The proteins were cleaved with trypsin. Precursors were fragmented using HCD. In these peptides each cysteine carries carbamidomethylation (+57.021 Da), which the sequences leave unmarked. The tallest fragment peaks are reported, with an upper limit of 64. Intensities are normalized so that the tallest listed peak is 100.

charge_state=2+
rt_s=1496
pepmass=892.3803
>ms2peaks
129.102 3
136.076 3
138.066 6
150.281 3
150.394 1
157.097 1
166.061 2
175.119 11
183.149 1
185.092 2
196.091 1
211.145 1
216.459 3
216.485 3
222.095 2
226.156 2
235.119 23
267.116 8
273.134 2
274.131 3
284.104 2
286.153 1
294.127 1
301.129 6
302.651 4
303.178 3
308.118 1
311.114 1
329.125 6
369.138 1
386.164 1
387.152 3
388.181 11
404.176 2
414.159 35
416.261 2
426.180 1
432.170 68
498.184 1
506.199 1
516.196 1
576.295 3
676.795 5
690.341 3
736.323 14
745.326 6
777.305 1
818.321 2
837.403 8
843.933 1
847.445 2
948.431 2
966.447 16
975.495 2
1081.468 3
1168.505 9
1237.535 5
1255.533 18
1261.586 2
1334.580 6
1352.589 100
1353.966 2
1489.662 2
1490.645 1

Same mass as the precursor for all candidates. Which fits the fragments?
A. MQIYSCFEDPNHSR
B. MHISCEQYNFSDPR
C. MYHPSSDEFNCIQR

The peptide is MYHPSSDEFNCIQR (C).

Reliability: high
Fragment annotation: 136.076 -> immonium Y, 157.097 -> internal PS-CO, 175.119 -> y1+, 185.092 -> internal PS, 235.119 -> internal HP, 267.116 -> a2+, 273.134 -> internal YH-CO, 286.153 -> y2-NH3+, 301.129 -> internal YH, 303.178 -> y2+, 387.152 -> internal PSSD, 404.176 -> a3+, 414.159 -> b3-H2O+, 416.261 -> y3+, 432.170 -> b3+, 516.196 -> internal PSSDE, 576.295 -> y4+, 676.795 -> y11++, 690.341 -> y5+, 736.323 -> y12-H2O++, 745.326 -> y12++, 818.321 -> b7+, 837.403 -> y6+, 948.431 -> y7-H2O+, 966.447 -> y7+, 1081.468 -> y8+, 1168.505 -> y9+, 1237.535 -> y10-H2O+, 1255.533 -> y10+, 1334.580 -> y11-H2O+, 1352.589 -> y11+, 1489.662 -> y12+